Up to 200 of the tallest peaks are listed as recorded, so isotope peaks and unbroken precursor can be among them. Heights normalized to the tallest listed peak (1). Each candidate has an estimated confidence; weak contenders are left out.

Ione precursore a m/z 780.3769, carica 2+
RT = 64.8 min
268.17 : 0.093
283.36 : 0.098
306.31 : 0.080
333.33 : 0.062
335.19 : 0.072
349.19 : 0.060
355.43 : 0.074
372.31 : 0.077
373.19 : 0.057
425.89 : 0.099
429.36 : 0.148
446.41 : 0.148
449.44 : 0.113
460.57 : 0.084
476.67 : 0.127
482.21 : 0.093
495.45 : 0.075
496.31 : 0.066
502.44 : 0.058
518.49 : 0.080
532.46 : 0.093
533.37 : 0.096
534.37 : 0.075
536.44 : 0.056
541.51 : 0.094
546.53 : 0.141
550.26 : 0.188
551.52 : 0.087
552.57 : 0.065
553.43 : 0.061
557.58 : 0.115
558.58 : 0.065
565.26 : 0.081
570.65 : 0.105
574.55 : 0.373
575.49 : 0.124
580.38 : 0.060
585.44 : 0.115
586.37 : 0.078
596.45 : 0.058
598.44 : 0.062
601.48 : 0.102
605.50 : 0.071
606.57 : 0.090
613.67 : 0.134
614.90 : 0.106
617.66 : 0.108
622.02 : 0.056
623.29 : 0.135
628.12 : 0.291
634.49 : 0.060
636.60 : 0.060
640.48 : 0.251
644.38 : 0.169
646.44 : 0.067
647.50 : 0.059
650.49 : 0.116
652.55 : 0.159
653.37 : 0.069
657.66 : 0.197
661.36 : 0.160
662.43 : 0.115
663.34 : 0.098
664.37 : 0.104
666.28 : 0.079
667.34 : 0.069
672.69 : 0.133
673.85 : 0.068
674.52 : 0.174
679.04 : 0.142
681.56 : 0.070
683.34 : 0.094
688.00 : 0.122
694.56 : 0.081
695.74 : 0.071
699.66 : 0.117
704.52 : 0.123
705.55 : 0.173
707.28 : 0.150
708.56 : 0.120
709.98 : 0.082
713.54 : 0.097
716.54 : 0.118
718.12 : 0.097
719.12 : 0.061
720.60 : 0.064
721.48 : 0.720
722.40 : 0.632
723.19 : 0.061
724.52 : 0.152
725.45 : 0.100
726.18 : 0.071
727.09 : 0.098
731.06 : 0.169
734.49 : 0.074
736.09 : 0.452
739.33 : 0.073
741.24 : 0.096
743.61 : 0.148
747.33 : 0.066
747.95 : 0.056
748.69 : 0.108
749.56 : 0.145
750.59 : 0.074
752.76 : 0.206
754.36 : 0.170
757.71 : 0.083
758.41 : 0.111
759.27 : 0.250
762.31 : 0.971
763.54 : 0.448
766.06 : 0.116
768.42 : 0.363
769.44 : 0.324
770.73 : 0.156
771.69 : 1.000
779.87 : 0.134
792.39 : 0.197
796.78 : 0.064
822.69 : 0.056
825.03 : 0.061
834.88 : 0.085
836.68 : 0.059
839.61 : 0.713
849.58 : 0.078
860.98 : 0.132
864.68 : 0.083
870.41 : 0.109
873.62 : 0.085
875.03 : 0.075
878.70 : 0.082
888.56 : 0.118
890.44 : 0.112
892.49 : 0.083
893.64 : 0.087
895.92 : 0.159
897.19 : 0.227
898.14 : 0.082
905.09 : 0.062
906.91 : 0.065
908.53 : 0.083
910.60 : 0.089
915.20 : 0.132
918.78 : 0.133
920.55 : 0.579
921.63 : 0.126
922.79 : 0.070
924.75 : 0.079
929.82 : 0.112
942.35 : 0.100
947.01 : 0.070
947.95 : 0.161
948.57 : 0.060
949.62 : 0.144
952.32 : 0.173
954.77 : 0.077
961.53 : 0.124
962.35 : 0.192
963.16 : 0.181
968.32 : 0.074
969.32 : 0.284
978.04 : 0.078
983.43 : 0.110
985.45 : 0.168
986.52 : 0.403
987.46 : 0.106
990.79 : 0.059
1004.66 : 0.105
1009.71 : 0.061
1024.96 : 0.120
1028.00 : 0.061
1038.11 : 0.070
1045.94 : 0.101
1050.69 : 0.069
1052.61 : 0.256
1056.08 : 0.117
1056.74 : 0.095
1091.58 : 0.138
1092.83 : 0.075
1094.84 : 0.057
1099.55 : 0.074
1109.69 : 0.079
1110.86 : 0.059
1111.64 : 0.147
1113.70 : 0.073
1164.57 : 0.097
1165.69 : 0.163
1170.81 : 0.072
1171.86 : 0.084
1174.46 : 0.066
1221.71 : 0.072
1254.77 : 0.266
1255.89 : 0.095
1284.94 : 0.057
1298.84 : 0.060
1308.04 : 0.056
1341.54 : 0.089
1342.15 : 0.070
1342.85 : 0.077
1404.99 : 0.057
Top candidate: KFNALFAQGNYSEA
Probability correct: 99%
Other candidates: -
Modifications: none | Monoisotopic mass: 1558.7416 Da | Precursor error: -1.5 ppm | Explained intensity: 23% | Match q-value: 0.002 | Species: Homo sapiens | Neutral mass: 1558.739 Da | Cleavage: one end was not made by the enzyme | Order not shown by the fragments: K1-A4, G9-N10, S12-E13
Annotated peaks: 306.31 y3, 640.48 y6, 768.42 y7, 839.61 y8, 986.52 y9, 1099.55 y10, 574.55 b5, 721.48 b6, 920.55 b8, 1091.58 b10, 1254.77 b11, 736.09 b13^2, 623.29 y6-NH3, 372.31 b3-H2O, 704.52 b6-NH3, 771.69 p-H2O^2, 575.49 b5 M+1, 921.63 b8 M+1, 987.46 y9 M+1, 1255.89 b11 M+1

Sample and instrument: In terms of species, the sample is from Homo sapiens. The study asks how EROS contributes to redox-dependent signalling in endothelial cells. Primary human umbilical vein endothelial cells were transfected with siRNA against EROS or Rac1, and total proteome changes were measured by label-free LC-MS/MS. Recorded for this sample: strain: HUVEC; material: cells. Digestion of the proteins employed trypsin. Run on LTQ Orbitrap Elite, fragmented with CID. Expect fragment mass errors of up to 0.5 m/z.